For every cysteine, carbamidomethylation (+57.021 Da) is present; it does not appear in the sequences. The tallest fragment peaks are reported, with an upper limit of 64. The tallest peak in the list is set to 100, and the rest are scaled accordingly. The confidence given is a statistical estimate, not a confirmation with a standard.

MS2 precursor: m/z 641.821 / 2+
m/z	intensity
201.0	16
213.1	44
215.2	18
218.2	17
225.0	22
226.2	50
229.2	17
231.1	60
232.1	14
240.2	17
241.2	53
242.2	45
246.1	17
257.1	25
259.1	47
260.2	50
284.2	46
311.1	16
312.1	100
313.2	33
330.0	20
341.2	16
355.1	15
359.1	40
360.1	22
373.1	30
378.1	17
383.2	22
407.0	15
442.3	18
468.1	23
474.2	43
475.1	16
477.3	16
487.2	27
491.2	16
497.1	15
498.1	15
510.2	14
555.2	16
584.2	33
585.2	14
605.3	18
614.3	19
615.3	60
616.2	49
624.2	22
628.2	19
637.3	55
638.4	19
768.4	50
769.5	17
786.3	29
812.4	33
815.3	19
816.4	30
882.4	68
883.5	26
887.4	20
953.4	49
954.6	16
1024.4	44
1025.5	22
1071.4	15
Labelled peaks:
312.1 → b3-18
882.4 → y7
231.1 → a2
637.3 → y5
768.4 → y6
260.2 → y2
953.4 → y8
259.1 → b2
1024.4 → y9
474.2 → y4
373.1 → a4 or y3
883.5 → y7+i
383.2 → b4-18
1025.5 → y9+i
330.0 → b3
628.2 → b6-18
638.4 → y5+i
769.5 → y6+i
477.3 → y8^2
475.1 → y4+i
497.1 → b5-18
Candidate sequences:
1. EEAANMYTILK [confident, 99%]
Modifications: none; Chemical formula: C56H91N13O19S; Share of listed intensity explained: 42%; From protein: RQC P-site tRNA stabilizing factor (rqcP, P37557); Protein positions: 70-80; Observed mass: 1281.627 Da

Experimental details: The sample derives from Bacillus subtilis subsp. subtilis NCIB 3610 = ATCC 6051 = DSM 10. Sample details: strain: NCIB 3610; material: pellicle biofilm cells; time: 28 h. Digestion: trypsin. Fragmented using HCD. Low-resolution MS/MS; allow 0.5 m/z on fragment masses.